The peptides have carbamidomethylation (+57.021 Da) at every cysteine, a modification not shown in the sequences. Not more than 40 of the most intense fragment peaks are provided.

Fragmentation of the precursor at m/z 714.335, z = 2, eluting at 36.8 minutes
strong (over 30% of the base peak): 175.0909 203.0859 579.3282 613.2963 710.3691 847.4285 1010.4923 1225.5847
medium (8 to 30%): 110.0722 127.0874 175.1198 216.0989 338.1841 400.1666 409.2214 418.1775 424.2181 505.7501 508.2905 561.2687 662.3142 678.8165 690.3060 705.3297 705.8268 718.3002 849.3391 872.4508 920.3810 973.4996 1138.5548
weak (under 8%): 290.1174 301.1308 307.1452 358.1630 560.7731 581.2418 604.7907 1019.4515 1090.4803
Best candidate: AMSQYHMAVAYR (high, 99%)
Theoretical neutral mass: 1426.6486 Da | Explained intensity: 88% | Bond coverage: 11 of 11 | Species: Homo sapiens
Annotated peaks: 847.4285: y7 | 710.3691: y6 | 613.2963: y10++ | 1010.4923: y8 | 579.3282: y5 | 175.0909: a2 | 203.0859: b2 | 1225.5847: y10 | 424.2181: y7++ | 409.2214: y3 | 175.1198: y1 | 216.0989: internal-SQ | 718.3002: b6 | 508.2905: y4 | 678.8165: y11++ | 561.2687: y9-NH3++ | 1138.5548: y9 | 705.8268: precursor-NH3++ | 505.7501: y8++ | 690.3060: a6 | 400.1666: b4-H2O | 705.3297: precursor-H2O++ | 110.0722: immonium H | 338.1841: y2 | 418.1775: b4 | 920.3810: b8 | 849.3391: b7 | 581.2418: b5 | 290.1174: b3 | 301.1308: internal-YH | 1019.4515: b9 | 1090.4803: b10

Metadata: The sample under study is from Homo sapiens. The digesting enzyme was trypsin. How were the ions fragmented? By HCD.